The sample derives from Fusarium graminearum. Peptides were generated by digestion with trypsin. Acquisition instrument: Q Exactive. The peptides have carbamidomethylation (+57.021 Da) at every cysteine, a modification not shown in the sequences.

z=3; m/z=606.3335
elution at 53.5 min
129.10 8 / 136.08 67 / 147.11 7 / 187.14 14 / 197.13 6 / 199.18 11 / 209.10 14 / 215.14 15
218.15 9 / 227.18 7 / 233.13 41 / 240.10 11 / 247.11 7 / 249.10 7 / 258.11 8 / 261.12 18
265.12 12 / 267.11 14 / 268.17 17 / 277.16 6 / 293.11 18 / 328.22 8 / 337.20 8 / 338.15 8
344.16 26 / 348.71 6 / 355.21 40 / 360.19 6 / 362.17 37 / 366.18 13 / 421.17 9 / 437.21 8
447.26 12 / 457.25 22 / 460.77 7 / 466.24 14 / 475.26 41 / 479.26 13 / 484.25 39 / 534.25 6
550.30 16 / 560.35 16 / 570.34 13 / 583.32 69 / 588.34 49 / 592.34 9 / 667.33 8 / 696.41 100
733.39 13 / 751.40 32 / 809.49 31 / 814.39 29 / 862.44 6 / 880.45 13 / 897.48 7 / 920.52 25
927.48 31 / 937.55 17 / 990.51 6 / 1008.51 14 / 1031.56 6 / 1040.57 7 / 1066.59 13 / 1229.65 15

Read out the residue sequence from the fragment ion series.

The precursor is at m/z 606.3335, its charge is 3+, and its neutral mass is 1815.979 Da.

The y series is read from the C-terminus and starts from water plus a proton (19.018):
y1 147.11: +128.09 = K
y2 218.15: +71.04 = A
y3 355.21: +137.06 = H
y4 484.25: +129.04 = E
y5 583.32: +99.07 = V
y6 696.41: +113.09 = L/I
y7 809.49: +113.08 = L/I
y8 937.55: +128.06 = Q
y9 1066.59: +129.04 = E
y10 1229.65: +163.06 = Y
Between the last y ion and the whole peptide (MH+): 587.34 = an unassigned stretch

b ions in order from the N-terminus, measured from a proton (1.007):
b2 261.12: +260.11 = maybe L/I + M(+15.99), or P + Y; order not shown
b3 362.17: +101.05 = T
b4 475.26: +113.09 = L/I
b5 588.34: +113.08 = L/I
b6 751.40: +163.06 = Y
b7 880.45: +129.05 = E
b8 1008.51: +128.06 = Q

That gives [260.11 Da]TLLYEQLLVEHAK; these steps do not settle the rest. Mass does not tell L from I, so L stands for either.

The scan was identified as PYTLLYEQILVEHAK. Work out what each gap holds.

The gap of 260.11 is PY, calculated 260.116.
Calculated mass 1815.977 Da; observed 1815.979 Da.

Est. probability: 99%
Peak identities: 129.10 y1-H2O, 136.08 imm. Y, 147.11 y1, 187.14 internal TL-CO, 197.13 internal TL-H2O, 199.18 internal LL-CO, 209.10 internal HA, 215.14 internal TL, 218.15 y2, 227.18 internal LL, 233.13 a2, 240.10 internal EQ-H2O, 247.11 internal YT-H2O, 249.10 internal EH-H2O, 258.11 internal EQ, 261.12 b2, 265.12 internal YT, 267.11 internal EH, 277.16 internal LY, 293.11 internal YE, 328.22 internal TLL, 337.20 y3-H2O, 338.15 internal EHA, 344.16 b3-H2O, 348.71 y6++, 355.21 y3, 362.17 b3, 366.18 internal VEH, 421.17 internal YEQ, 437.21 internal VEHA, 447.26 a4, 457.25 b4-H2O, 466.24 y4-H2O, 475.26 b4, 479.26 internal LVEH, 484.25 y4, 534.25 internal LYEQ, 560.35 a5, 570.34 b5-H2O, 583.32 y5, 588.34 b5, 696.41 y6, 733.39 b6-H2O, 751.40 b6, 809.49 y7, 862.44 b7-H2O, 880.45 b7, 920.52 y8-NH3, 937.55 y8, 1008.51 b8, 1066.59 y9, 1229.65 y10